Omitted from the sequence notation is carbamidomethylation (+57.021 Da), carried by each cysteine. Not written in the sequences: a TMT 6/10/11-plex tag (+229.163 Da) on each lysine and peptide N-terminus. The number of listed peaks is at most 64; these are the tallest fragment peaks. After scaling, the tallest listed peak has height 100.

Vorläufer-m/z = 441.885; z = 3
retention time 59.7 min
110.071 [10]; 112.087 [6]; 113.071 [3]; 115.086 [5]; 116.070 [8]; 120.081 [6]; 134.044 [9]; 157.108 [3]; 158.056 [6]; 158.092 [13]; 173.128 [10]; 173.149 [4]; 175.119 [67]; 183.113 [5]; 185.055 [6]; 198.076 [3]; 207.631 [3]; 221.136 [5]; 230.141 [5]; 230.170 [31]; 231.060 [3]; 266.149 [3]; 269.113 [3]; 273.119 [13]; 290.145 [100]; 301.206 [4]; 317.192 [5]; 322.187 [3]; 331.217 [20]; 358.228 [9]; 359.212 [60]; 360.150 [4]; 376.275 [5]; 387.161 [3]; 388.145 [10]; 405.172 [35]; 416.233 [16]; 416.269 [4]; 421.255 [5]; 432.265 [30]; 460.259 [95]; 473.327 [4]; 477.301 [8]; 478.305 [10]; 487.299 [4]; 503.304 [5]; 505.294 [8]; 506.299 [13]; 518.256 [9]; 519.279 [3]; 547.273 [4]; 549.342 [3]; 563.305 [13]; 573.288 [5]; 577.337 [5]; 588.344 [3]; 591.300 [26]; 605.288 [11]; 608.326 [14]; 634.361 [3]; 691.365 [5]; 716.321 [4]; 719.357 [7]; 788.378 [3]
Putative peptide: ETMQSLN(+0.98)DR (firm)
Modified residues: deamidation on N7; Elemental formula: C50[13C]4H91N14[15N]O21S; Calculated monoisotopic mass: 1322.6339 Da; Explained intensity: 71%; Backbone bonds with an ion: 8 of 8; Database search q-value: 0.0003; Precursor neutral mass: 1322.633 Da; Residues whose order the peaks leave open: none
Fragment annotation: 290.145 -> y(2) | 460.259 -> b(2) | 175.119 -> y(1) | 359.212 -> b(1) | 405.172 -> y(3) | 230.170 -> whole tag | 432.265 -> a(2) | 591.300 -> b(3) | 331.217 -> a(1) | 563.305 -> a(3) | 158.092 -> y(1)-NH3 | 273.119 -> y(2)-NH3 | 605.288 -> y(5) | 388.145 -> y(3)-NH3 | 518.256 -> y(4) | 719.357 -> b(4) | 112.087 -> immonium R-NH3 | 573.288 -> b(3)-H2O | 691.365 -> a(4) | 716.321 -> y(6)-NH3 | 231.060 -> int N(+0.98)D | 788.378 -> b(5)-H2O | 157.108 -> y(1)-H2O | 387.161 -> y(3)-H2O

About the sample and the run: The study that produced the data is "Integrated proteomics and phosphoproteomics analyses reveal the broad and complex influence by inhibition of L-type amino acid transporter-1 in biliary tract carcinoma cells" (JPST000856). The analysed material came from Homo sapiens. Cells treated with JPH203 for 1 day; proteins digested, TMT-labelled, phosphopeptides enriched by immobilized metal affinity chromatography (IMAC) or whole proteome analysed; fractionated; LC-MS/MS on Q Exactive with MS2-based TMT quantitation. Recorded for this sample: strain: HuCCT1; material: biliary tract cancer cells; extract: whole proteome. Enzyme: trypsin. MS used: Q Exactive.